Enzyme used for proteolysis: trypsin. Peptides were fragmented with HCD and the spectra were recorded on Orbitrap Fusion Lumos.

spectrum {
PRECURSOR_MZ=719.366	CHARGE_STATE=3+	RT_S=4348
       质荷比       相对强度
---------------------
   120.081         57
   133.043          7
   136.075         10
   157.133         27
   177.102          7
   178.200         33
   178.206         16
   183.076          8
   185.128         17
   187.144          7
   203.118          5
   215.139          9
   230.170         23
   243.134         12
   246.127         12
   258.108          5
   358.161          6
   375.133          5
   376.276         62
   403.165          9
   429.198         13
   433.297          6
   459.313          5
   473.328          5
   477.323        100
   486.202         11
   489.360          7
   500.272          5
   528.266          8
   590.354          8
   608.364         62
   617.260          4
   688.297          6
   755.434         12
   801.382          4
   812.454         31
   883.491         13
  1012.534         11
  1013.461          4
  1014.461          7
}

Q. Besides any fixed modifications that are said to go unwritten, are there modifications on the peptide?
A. Yes. Modification list: carbamidomethylation on C6 and a TMT 6/10/11-plex tag on K17.

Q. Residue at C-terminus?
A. Lysine (K)

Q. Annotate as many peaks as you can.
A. 376.276: y1, 477.323: y2, 608.364: y3, 755.434: y4, 812.454: y5, 883.491: y6, 1012.534: y7, 185.128: b2, 429.198: b4, 528.266: b5, 688.297: b6, 801.382: b7, 459.313: y2-H2O, 590.354: y3-H2O, 1013.461: b9-H2O, 157.133: a2, 500.272: a5, 187.144: internal TI-CO, 215.139: internal TI, 243.134: internal LE, 258.108: internal EAG, 358.161: internal LED, 375.133: internal DVC[Carbamidomethyl], 403.165: internal C[Carbamidomethyl]IE, 120.081: immonium F, 133.043: immonium C(cam), 230.170: tag ion

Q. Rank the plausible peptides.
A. ALEDVC[Carbamidomethyl]IETIEAGFMTK[TMT6plex], 99%

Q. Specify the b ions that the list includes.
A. b2, b4, b5, b6 and b7.